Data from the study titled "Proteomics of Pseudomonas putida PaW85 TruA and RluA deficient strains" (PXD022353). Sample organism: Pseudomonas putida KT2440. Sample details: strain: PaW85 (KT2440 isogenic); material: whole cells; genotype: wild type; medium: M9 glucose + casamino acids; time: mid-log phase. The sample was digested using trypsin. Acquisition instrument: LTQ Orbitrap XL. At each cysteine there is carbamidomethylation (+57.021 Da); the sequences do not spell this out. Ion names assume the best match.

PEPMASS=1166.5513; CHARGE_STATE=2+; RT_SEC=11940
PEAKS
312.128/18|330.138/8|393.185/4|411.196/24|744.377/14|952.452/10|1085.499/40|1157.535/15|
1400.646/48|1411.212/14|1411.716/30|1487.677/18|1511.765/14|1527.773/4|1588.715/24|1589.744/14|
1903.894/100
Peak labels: 312.128 is b3-H2O, 330.138 is b3, 411.196 is b4-H2O, 744.377 is b7, 952.452 is y18++, 1085.499 is y10, 1157.535 is parent-H2O++, 1400.646 is y13, 1487.677 is y14, 1588.715 is b15, 1903.894 is y18
Possible identities:
#1 QNSVPAFTSPFAPEDWSAGAPR (90%)
Formula: C105H150N28O33
Calculated monoisotopic mass: 2331.0920 Da
Intensity explained: 80%
Bonds covered: 7 of 21
Neutral mass: 2331.088 Da